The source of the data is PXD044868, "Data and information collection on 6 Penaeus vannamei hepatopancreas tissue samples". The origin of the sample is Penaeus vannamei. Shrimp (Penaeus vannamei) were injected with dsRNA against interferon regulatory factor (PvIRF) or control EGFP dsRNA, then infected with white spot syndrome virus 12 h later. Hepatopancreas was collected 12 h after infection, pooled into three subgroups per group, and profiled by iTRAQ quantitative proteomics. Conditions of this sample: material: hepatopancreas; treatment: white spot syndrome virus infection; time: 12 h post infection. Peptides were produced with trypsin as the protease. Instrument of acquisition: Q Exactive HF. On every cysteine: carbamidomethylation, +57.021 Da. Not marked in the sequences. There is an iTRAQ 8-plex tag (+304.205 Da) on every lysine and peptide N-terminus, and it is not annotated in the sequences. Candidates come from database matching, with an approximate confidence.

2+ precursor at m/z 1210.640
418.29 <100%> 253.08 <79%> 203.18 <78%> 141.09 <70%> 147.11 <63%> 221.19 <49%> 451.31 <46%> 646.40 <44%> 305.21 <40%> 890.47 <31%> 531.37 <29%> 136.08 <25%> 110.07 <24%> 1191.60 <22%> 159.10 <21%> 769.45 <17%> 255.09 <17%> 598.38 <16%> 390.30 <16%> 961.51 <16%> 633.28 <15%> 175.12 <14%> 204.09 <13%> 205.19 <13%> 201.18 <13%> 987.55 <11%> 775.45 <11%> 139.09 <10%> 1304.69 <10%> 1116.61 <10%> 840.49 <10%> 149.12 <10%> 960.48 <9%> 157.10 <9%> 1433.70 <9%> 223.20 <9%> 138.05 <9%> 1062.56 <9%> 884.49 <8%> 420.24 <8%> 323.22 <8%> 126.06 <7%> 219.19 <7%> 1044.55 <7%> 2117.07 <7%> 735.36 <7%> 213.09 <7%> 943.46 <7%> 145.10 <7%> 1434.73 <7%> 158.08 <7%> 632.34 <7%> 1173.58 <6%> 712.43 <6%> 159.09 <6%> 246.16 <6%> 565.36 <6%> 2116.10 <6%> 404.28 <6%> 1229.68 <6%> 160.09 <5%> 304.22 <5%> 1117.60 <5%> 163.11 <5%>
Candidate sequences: {"IIDEDATEIEFAGNFK": "very high"}
Molecular formula: C95[13C]14H170N24[15N]2O35; Explained intensity: 36%; Protein match: Uncharacterized protein (C7M84_002121, A0A423TRU5); Residues: 287-302; Neutral mass: 2419.265 Da; Stretches of unproven order: none
Ion assignments: 451.31 [y1]; 598.38 [y2]; 712.43 [y3]; 769.45 [y4]; 840.49 [y5]; 987.55 [y6]; 1116.61 [y7]; 1229.68 [y8]; 418.29 [b1]; 531.37 [b2]; 646.40 [b3]; 775.45 [b4]; 890.47 [b5]; 961.51 [b6]; 1062.56 [b7]; 1191.60 [b8]; 1304.69 [b9]; 1044.55 [b7-H2O]; 1173.58 [b8-H2O]; 390.30 [a1]